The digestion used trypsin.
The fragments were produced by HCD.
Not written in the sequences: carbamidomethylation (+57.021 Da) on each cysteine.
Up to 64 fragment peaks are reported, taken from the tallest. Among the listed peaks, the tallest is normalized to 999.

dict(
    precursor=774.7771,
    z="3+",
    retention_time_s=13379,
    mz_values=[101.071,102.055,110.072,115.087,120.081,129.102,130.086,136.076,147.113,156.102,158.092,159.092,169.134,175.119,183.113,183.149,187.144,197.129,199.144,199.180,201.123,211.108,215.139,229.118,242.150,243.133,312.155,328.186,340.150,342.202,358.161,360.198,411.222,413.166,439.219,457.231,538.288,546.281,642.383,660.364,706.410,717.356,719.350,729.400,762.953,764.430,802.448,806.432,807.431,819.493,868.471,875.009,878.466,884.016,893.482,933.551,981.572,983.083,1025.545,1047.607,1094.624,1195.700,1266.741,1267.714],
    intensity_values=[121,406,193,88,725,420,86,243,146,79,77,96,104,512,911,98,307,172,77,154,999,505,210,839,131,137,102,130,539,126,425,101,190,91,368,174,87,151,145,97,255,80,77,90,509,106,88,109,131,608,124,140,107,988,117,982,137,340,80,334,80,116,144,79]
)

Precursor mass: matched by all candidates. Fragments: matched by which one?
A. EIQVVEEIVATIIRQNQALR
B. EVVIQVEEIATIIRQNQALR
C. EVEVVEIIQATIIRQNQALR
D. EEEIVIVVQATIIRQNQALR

Answer: C (EVEVVEIIQATIIRQNQALR). b and y ion matches: 4 for A, 6 for B, 13 for C and 4 for D.

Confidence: firm
Explained peaks:
- 101.071: immonium Q
- 102.055: a1
- 158.092: y1-NH3
- 175.119: y1
- 187.144: int TI-CO
- 197.129: int TI-H2O
- 199.144: int VV
- 201.123: a2
- 211.108: b2-H2O
- 215.139: int TI
- 229.118: b2
- 242.150: int IQ
- 243.133: int EI
- 328.186: int VEV
- 340.150: b3-H2O
- 342.202: int VEI
- 358.161: b3
- 439.219: b4-H2O
- 457.231: b4
- 538.288: b5-H2O
- 642.383: y11++
- 706.410: y12++
- 729.400: y6
- 762.953: y13++
- 819.493: y14++
- 868.471: y7-NH3
- 875.009: y15-H2O++
- 884.016: y15++
- 933.551: y16++
- 983.083: y17++
- 1047.607: y18++
- 1195.700: y10-NH3
Looks chimeric with: DRLSASSLTM(+15.99)ESFAFLWAGGR (3+, m/z 773.38): y4 360.198, y5 546.281, b7 717.356, y7 806.432